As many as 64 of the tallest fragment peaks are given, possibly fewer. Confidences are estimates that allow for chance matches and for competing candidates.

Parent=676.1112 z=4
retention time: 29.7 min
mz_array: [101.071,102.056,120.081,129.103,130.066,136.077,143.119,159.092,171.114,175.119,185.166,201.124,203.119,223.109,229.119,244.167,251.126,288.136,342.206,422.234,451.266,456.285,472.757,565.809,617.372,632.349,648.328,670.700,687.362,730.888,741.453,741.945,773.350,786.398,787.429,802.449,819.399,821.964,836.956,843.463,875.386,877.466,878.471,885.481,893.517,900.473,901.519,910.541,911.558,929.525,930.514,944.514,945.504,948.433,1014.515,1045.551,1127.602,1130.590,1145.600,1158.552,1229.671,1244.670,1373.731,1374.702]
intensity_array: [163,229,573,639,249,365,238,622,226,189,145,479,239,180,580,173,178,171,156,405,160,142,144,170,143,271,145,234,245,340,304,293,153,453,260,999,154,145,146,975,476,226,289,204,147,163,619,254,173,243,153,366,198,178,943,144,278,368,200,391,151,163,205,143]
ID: VEIIAK[Formyl]EVYGADGVVWTPEAEAKAK
P(correct): 0.25
Lower-ranked matches: something unlisted (prob. 0.75)
Precursor neutral mass: 2700.416 Da
Assigned peaks:
* 843.463 = y8
* 129.103 = y1-H2O
* 159.092 = imm W
* 229.119 = b2
* 201.124 = a2
* 786.398 = y15^2+
* 422.234 = y8^2+
* 1130.590 = b10
* 944.514 = y9
* 136.077 = imm Y
* 787.429 = y22^3+
* 910.541 = b8
* 687.362 = b13^2+
* 102.056 = imm E
* 565.809 = b10^2+
* 342.206 = b3
* 1229.671 = y11
* 893.517 = b8-NH3
* 472.757 = y9^2+
* 617.372 = y6

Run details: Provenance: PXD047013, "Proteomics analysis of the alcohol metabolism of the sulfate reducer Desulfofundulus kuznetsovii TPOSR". The sample was prepared from Desulfofundulus sp. TPOSR. Conditions of this sample: strain: TPOSR (DSM 110707); genome: GCF_011393055.1; material: cells; treatment: lactate (20 mM) as electron donor; time: mid-exponential phase. The proteins were cleaved with trypsin. Measured on Orbitrap Exploris 480 (HCD).